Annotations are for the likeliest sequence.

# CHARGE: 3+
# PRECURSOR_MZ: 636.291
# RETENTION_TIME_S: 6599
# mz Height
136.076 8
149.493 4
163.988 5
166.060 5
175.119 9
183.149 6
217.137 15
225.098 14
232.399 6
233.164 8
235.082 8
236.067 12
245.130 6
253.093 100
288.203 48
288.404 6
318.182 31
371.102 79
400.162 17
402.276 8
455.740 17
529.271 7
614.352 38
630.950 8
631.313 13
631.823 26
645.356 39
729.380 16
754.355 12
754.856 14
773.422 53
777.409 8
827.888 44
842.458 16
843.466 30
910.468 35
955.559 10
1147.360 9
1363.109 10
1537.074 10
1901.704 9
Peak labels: 175.119 y1 +R | 288.203 y2 +I | 645.356 y5 +VEE | 773.422 y6 +Q | 910.468 y7 +H | 455.740 y7^2 | 529.271 y8^2 +F | 631.313 y10^2 +GF | 754.355 y12^2 +MD | 827.888 y13^2 +F | 253.093 b2 +DH | 400.162 b3 +F | 235.082 b2-H2O | 225.098 a2 | 754.856 y12^2+i
Possible sequences: {"DHFMDGFFHQVEEIR": "99%"}
Mods: none
Calculated monoisotopic mass: 1905.8468 Da
Bonds covered: 9 of 14
Protein: Syntaxin-2 (Stx2, Q00262)
Location: 27-41
Species: Mus musculus
Precursor neutral mass: 1905.851 Da
Order not shown by the fragments: D1-H2, M4-D5, G6-F7, V11-E13

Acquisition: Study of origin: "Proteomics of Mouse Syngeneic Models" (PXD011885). The origin of the sample is Mus musculus. Conditions of this sample: strain: CT26; tumor type: colorectal cancer; extract: membrane-enriched fraction. The proteins were cleaved with trypsin. Setup: Q Exactive, HCD.